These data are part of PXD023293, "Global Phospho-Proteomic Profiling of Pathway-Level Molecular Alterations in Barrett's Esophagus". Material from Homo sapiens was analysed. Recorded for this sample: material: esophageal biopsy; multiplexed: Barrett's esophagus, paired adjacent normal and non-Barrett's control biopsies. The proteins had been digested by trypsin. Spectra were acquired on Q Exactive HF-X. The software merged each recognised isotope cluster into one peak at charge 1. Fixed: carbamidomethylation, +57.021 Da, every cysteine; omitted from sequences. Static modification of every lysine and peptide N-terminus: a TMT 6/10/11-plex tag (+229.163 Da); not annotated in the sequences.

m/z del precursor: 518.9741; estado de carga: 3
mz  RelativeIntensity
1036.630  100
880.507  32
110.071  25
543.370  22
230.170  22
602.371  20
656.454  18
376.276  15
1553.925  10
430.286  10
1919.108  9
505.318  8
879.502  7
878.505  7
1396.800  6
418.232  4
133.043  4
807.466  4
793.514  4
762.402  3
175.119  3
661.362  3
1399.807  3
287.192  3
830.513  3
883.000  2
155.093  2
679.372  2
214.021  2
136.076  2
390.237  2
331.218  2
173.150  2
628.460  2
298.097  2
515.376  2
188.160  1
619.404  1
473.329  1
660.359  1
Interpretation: TVLIHCPEK [0.99]
Modified residues: only the fixed ones; Precursor mass error: -0.0 ppm; Bond coverage: 8 of 8; Organism: Homo sapiens; Order not shown by the fragments: none
Fragment assignments: 376.276 = y1, 505.318 = y2, 602.371 = y3, 762.402 = y4, 331.218 = b1, 430.286 = b2, 543.370 = b3, 656.454 = b4, 793.514 = b5, 515.376 = a3, 628.460 = a4, 110.071 = imm(H), 133.043 = imm(C(cam)), 230.170 = whole tag